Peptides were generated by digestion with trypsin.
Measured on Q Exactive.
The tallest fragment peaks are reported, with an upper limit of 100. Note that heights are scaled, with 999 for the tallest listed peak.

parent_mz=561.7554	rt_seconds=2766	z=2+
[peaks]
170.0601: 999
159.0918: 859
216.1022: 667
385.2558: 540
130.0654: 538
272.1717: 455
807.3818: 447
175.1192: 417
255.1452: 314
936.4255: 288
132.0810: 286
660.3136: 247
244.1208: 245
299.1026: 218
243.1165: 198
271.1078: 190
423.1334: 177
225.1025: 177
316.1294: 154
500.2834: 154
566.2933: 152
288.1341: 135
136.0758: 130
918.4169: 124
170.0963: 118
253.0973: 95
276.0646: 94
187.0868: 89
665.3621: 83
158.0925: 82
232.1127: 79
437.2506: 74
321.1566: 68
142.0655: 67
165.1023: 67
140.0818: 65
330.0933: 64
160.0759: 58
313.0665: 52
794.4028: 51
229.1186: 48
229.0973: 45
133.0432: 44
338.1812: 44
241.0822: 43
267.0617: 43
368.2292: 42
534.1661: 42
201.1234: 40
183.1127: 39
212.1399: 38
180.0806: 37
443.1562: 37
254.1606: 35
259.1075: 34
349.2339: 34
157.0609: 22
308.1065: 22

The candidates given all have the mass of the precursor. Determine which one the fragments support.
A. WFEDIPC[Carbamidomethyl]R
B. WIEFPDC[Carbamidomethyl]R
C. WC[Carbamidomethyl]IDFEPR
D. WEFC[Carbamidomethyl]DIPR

WEFC[Carbamidomethyl]DIPR, candidate D. b and y ions that find a matching peak: 3 for A, 2 for B, 3 for C and 8 for D.

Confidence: 99%
Explained peaks: [(133.0432, "imm. C(cam)"), (158.0925, "y1-NH3"), (159.0918, "imm. W"), (175.1192, "y1"), (201.1234, "DI-CO internal"), (229.1186, "DI internal"), (254.1606, "y2-H2O"), (255.1452, "y2-NH3"), (272.1717, "y2"), (276.0646, "C[Carbamidomethyl]D internal"), (288.1341, "a2"), (308.1065, "FC[Carbamidomethyl] internal"), (316.1294, "b2"), (368.2292, "y3-NH3"), (385.2558, "y3"), (423.1334, "FC[Carbamidomethyl]D internal"), (500.2834, "y4"), (660.3136, "y5"), (807.3818, "y6"), (918.4169, "y7-H2O"), (936.4255, "y7")]